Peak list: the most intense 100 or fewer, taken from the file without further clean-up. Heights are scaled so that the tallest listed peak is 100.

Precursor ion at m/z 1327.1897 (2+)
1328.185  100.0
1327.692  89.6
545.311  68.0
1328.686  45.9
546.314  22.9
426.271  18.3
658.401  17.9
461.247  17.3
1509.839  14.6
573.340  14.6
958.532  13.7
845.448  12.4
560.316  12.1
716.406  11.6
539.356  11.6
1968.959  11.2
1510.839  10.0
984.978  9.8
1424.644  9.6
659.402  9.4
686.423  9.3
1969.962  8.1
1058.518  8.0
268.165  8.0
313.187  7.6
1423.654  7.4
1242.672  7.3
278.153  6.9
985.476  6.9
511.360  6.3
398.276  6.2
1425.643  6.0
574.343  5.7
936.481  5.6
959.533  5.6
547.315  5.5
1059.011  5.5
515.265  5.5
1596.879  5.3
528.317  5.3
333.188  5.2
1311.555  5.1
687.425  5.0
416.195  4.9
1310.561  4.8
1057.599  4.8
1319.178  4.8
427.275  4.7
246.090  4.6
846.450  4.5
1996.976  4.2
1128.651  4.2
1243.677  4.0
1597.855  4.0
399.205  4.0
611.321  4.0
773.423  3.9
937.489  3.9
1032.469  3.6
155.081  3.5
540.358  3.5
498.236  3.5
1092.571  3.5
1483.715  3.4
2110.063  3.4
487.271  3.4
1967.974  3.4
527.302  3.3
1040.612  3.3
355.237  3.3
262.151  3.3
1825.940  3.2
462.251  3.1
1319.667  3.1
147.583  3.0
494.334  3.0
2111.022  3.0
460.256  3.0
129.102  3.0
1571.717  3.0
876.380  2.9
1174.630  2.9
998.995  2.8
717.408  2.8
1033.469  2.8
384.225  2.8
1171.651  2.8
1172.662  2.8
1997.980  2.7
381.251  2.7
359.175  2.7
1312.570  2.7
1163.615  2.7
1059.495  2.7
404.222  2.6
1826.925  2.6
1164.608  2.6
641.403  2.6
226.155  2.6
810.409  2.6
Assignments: 129.10: y1-H2O, 268.17: int IPG, 278.15: y2, 313.19: int GIAA, 355.24: b4, 381.25: int IPGI, 398.28: a5, 399.21: int PGIM, 426.27: b5, 427.28: b5 M+1, 511.36: a6, 539.36: b6, 540.36: b6 M+1, 545.31: y5, 546.31: y5 M+1, 547.32: y5 M+2, 658.40: y6, 659.40: y6 M+1, 686.42: b7, 687.43: b7 M+1, 773.42: y7, 936.48: y8, 937.49: y8 M+1, 1040.61: b10, 1092.57: y10, 1163.62: y11, 1164.61: y11 M+1, 1171.65: b11, 1172.66: b11 M+1
Rank 1: LGIAALFPKEMGMMAGVYDIPGIMK
Match probability: 99%
Mods: none; Mass error: +3.6 ppm; Cleavages seen: 13 of 24; Protein match: Uncharacterized protein (Amuc_0513, B2UNY1); Protein positions: 63-87; Species: Akkermansia muciniphila
Further peaks fit a co-eluting peptide: MNIGVLNSGGDSPGLNAVIEGVVGAASR [z=2] - 246.09: b2, 262.15: y2, 333.19: y3, 359.18: b3, 404.22: y4, 416.20: b4, 461.25: y5, 515.27: b5, 560.32: y6, 716.41: y8, 845.45: y9, 958.53: y10, 1057.60: y11, 1242.67: y13, 1509.84: y16, 1596.88: y17, 1825.94: y20

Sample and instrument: Sample source (organism): Akkermansia muciniphila ATCC BAA-835. The sample: strain: MucT (ATCC BAA-835); material: cells; medium: basal medium; treatment: vehicle control; time: 21 h. The proteins had been digested by trypsin. Fragmentation was carried out by HCD, with Orbitrap Exploris 480 as the instrument.